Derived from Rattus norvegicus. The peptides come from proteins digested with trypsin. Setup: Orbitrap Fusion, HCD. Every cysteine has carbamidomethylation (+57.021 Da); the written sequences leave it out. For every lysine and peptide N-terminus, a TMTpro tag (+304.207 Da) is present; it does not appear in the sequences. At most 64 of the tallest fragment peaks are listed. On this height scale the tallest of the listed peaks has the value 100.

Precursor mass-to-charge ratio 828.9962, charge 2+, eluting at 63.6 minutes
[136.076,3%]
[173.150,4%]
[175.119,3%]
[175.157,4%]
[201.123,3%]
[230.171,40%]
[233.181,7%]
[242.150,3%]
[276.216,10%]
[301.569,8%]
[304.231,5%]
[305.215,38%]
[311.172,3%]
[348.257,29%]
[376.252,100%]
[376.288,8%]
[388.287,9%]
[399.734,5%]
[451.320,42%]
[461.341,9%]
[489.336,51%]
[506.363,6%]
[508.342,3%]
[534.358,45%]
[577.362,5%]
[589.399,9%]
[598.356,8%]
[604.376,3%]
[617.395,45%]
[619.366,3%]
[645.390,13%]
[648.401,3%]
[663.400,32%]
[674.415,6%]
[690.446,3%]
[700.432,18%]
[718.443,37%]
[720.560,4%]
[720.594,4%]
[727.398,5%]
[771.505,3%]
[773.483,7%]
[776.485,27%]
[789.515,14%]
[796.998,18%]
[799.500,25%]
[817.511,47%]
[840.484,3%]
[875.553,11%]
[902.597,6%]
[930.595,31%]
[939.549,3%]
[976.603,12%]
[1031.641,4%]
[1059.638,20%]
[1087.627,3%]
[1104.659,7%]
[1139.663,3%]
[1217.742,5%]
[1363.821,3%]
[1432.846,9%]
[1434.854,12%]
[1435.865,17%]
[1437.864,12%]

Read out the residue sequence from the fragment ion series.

The precursor appears at m/z 828.9962 with charge 2+; its neutral mass is 1655.978 Da.

y series | from C-terminus | start H2O + H+ (19.018):
y1 451.320: +432.302 = K(+304.21)
y2 598.356: +147.036 = M(+15.99)
y3 727.398: +129.042 = E
y4 840.484: +113.086 = L/I
y5 939.549: +99.065 = V
Intact peptide (MH+) less the final y ion: 717.44 = an unread stretch

b series, N-terminal residue first, counted from a proton (1.007):
b1 376.252: +375.245 = A with the terminal +304.21
b2 489.336: +113.084 = L/I
b3 617.395: +128.059 = Q
b4 718.443: +101.048 = T
b5 817.511: +99.068 = V
b6 930.595: +113.084 = L/I
b7 1059.638: +129.043 = E
Gap between the last b ion and the whole peptide (MH+, less water): 579.34 = possibly K(+304.21) + M(+15.99)

Peptide match ALQTVIEM(ox)K; calc. mass 1655.978 Da. The ladders do not distinguish L from I.

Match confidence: 0.99
Ions assigned: 201.123 = internal-TV; 242.150 = internal-LQ; 305.215 = cleaved tag; 348.257 = a(1); 376.252 = b(1); 451.320 = y(1); 461.341 = a(2); 489.336 = b(2); 534.358 = y(2)-64; 589.399 = a(3); 598.356 = y(2); 617.395 = b(3); 663.400 = y(3)-64; 690.446 = a(4); 700.432 = b(4)-18; 718.443 = b(4); 727.398 = y(3); 776.485 = y(4)-64; 789.515 = a(5); 796.998 = precursor-64(2+); 799.500 = b(5)-18; 817.511 = b(5); 840.484 = y(4); 875.553 = y(5)-64; 902.597 = a(6); 930.595 = b(6); 939.549 = y(5); 976.603 = y(6)-64; 1031.641 = a(7); 1059.638 = b(7); 1104.659 = y(7)-64; 1217.742 = y(8)-64